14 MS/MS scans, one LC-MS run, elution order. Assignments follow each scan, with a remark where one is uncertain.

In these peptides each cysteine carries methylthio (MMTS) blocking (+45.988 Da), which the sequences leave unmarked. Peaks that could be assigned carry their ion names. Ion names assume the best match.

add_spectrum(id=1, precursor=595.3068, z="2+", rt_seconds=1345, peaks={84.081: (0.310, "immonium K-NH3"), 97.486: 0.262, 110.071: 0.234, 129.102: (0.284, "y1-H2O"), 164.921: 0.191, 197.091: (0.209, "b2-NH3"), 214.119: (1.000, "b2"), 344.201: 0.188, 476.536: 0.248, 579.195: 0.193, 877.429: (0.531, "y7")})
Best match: VNVEENKTEK
Match confidence: 60%
Could also be: n/a

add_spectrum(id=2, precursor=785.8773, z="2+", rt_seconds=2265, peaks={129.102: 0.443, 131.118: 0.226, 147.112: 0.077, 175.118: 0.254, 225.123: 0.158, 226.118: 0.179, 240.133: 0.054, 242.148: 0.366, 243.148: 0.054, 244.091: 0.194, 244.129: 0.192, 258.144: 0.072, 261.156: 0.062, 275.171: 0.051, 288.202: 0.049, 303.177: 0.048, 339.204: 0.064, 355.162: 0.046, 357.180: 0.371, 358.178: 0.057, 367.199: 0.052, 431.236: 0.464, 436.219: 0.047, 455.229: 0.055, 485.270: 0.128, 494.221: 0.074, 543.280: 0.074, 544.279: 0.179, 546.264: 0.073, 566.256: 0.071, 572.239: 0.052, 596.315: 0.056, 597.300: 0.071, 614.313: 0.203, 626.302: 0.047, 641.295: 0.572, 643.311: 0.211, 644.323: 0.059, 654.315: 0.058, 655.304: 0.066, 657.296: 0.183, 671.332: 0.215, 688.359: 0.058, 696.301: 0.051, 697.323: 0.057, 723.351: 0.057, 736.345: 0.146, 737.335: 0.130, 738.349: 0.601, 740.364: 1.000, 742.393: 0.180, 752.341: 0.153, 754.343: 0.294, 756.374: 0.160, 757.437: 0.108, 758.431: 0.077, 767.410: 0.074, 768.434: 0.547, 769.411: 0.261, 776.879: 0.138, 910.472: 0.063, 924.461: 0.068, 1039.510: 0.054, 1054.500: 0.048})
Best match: unassigned

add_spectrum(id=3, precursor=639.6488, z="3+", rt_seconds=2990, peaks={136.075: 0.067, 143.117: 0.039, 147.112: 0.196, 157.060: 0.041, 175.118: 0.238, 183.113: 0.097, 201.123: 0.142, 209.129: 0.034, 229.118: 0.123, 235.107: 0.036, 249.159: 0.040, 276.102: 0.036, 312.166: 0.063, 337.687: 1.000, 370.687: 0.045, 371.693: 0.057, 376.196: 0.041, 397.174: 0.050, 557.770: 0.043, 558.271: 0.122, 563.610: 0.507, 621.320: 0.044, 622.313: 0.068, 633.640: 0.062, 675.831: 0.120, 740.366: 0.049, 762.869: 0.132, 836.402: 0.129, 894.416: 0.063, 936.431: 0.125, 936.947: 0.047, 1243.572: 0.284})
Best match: unassigned

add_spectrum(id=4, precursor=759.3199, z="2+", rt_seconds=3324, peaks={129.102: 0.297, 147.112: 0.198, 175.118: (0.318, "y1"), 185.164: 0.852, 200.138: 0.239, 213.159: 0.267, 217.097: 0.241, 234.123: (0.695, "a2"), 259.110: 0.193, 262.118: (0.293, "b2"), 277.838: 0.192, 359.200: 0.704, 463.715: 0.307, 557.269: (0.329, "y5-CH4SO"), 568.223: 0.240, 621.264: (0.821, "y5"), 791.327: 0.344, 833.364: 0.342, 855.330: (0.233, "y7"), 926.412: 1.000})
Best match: NFSSNISM[Oxidation]PSM[Oxidation]DR
Match confidence: 60%
Could also be: n/a

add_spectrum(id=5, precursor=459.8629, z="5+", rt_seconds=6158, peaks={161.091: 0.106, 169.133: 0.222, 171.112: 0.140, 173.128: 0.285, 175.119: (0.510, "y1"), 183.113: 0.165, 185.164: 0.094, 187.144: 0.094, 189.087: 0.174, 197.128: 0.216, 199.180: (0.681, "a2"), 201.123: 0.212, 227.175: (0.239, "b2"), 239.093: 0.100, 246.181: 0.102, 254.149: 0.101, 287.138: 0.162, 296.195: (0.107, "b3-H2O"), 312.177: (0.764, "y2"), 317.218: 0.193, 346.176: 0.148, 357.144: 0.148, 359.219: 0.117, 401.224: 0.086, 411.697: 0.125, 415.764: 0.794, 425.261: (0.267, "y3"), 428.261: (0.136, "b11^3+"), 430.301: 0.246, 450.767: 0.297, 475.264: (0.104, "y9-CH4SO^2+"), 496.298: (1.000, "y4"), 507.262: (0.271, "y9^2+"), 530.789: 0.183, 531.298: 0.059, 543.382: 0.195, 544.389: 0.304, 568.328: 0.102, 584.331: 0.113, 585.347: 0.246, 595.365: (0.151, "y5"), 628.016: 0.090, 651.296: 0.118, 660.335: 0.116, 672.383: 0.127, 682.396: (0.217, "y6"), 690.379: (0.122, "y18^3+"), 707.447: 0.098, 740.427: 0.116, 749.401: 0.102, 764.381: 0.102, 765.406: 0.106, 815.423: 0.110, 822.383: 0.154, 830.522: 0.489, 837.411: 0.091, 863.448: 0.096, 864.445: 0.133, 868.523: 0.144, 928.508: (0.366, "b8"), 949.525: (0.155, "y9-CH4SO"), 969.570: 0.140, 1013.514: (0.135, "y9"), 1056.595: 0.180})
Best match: ILSTLDRELLKPSM[Oxidation]SVALHR
Match confidence: 90%
Could also be: n/a

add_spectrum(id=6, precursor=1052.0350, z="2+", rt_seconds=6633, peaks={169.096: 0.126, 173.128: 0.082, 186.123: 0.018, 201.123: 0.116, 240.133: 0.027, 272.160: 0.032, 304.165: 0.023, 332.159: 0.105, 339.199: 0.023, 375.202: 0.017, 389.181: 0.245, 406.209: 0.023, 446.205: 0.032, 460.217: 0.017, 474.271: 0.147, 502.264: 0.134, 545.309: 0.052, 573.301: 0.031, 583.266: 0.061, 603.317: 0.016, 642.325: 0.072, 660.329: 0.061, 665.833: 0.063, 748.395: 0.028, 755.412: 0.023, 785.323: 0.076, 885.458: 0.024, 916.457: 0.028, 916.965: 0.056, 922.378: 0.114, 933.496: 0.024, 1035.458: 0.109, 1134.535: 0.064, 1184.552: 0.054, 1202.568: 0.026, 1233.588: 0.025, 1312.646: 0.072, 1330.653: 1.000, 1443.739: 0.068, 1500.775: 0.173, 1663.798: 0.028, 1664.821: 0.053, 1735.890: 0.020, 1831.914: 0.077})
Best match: not identified

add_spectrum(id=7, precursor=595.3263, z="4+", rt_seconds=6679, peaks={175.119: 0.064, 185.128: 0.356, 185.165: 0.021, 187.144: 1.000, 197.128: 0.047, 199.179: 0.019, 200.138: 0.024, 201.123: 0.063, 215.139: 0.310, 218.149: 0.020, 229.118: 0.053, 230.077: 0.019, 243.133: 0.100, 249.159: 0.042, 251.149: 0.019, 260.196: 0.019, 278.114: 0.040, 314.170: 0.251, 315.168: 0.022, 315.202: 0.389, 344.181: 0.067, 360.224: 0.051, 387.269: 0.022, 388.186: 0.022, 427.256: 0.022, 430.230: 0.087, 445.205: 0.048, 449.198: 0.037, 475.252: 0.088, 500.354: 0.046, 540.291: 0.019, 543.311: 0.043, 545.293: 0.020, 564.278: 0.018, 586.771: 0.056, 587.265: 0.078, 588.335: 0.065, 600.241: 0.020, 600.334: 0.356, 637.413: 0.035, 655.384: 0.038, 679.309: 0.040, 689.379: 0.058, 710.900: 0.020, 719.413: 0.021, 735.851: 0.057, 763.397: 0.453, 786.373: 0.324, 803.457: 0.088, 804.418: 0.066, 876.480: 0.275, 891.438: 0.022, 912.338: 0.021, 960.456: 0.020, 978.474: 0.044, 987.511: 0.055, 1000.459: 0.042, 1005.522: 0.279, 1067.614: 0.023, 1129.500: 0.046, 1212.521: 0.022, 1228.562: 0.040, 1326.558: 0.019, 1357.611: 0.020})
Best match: unknown

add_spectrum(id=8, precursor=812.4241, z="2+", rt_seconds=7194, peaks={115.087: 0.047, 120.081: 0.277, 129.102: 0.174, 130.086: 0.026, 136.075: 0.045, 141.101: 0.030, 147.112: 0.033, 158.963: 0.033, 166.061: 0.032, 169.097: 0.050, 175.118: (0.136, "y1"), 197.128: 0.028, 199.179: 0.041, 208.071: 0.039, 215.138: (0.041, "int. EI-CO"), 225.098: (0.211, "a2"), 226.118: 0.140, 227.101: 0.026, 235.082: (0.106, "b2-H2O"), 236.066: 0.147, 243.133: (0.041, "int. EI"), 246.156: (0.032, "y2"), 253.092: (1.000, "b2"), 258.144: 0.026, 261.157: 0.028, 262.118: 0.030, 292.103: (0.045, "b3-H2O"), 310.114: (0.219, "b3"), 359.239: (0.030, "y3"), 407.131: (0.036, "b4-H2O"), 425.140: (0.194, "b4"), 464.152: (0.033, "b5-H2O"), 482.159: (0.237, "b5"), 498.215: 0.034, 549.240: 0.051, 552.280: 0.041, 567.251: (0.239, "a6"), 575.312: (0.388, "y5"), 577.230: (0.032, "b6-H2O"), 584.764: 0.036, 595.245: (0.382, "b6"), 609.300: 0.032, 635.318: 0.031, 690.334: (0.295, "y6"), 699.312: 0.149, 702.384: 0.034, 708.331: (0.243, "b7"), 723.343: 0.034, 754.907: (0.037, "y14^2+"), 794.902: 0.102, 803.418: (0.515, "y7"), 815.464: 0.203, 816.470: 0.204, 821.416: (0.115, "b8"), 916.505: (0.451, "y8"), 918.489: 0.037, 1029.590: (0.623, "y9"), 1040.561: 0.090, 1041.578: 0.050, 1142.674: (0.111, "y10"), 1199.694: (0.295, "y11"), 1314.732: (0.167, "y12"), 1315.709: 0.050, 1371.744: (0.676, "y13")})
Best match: DHGDGILLIDSEIAR
Match confidence: 99%
Could also be: n/a

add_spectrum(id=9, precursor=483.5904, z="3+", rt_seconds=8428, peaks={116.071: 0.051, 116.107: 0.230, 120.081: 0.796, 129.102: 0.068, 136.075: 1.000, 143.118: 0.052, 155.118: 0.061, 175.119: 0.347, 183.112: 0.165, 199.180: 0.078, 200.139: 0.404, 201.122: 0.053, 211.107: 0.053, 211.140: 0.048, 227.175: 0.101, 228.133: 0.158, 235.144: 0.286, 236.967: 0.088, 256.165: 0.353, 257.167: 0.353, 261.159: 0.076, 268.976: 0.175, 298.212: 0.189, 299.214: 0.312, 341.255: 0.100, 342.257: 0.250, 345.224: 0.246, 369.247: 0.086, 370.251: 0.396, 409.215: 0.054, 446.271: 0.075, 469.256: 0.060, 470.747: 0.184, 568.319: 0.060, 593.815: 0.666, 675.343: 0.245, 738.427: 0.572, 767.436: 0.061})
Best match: unidentified

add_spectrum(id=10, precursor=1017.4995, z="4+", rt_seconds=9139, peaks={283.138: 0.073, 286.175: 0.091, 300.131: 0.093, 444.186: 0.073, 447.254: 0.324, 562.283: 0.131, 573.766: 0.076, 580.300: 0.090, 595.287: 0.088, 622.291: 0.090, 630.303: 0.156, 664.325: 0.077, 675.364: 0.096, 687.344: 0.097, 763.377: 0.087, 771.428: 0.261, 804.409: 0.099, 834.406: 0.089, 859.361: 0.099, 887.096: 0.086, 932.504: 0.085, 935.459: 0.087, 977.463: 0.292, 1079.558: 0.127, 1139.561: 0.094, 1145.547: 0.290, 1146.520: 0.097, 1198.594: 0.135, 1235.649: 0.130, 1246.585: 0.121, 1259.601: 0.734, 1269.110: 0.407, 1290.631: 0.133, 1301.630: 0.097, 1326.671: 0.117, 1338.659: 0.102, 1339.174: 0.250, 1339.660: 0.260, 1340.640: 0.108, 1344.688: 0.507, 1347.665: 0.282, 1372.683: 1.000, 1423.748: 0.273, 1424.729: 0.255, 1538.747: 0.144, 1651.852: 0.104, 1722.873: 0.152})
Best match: no reliable match

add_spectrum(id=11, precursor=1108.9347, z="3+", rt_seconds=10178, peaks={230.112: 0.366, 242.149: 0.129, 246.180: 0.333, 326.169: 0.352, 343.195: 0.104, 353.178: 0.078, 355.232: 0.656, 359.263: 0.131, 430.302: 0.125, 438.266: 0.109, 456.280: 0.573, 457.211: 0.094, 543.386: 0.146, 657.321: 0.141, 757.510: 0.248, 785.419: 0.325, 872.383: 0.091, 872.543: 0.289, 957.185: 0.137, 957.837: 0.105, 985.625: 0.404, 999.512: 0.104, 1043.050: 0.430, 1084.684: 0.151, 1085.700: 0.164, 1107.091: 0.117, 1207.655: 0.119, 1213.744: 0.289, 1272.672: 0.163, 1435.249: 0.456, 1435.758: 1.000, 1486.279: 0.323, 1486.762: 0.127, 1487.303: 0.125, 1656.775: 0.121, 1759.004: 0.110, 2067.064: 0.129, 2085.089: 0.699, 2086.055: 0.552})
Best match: none found

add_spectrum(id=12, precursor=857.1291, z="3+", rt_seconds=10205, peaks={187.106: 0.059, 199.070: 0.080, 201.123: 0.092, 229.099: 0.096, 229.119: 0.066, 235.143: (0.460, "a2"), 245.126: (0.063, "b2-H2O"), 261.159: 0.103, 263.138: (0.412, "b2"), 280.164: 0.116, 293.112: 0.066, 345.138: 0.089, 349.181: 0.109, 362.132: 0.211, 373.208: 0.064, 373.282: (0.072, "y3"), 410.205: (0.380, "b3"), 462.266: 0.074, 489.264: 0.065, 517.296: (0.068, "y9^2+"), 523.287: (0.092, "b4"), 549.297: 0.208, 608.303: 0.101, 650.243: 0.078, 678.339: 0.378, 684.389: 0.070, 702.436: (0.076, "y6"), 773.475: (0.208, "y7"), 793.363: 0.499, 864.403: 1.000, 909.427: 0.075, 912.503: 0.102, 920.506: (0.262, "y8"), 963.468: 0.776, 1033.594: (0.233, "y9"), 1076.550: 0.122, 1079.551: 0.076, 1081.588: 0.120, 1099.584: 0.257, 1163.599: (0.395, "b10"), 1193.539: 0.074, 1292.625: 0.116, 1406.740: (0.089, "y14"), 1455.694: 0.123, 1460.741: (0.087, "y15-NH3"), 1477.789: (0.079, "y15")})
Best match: YVFLLDPMLATGGSAIM[Oxidation]ATEVLIK
Match confidence: 90%
Could also be: n/a

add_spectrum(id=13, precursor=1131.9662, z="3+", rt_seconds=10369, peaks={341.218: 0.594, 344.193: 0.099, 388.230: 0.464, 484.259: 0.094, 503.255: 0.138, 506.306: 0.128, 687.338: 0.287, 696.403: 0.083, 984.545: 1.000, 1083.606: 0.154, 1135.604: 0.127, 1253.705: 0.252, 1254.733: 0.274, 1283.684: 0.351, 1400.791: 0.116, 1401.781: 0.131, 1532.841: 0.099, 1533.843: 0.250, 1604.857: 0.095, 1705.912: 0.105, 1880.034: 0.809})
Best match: no reliable match

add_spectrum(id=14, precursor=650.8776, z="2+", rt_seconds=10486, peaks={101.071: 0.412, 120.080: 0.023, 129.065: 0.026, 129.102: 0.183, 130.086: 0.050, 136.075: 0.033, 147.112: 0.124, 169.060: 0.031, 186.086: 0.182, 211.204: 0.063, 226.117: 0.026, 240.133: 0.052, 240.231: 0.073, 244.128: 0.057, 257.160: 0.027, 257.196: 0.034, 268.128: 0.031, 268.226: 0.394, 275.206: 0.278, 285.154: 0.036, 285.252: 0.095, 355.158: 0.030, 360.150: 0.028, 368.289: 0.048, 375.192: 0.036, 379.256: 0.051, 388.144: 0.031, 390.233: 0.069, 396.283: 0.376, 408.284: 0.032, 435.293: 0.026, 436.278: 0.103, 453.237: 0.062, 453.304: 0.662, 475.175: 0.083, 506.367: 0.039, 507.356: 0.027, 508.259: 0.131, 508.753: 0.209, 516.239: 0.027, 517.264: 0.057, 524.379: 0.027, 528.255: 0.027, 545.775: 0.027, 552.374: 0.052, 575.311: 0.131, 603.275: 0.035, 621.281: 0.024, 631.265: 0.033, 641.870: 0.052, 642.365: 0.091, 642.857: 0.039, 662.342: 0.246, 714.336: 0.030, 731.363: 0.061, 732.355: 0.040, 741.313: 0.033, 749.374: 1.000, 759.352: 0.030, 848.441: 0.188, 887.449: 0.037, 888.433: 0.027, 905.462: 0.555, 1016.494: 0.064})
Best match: no peptide assigned

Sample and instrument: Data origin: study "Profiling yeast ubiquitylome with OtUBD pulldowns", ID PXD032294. Sample source (organism): Saccharomyces cerevisiae. Conditions of this sample: material: whole cell lysate, affinity pulldown eluate; medium: YPD; time: mid-exponential phase. Digestion of the proteins employed trypsin. The spectra were recorded on Q Exactive.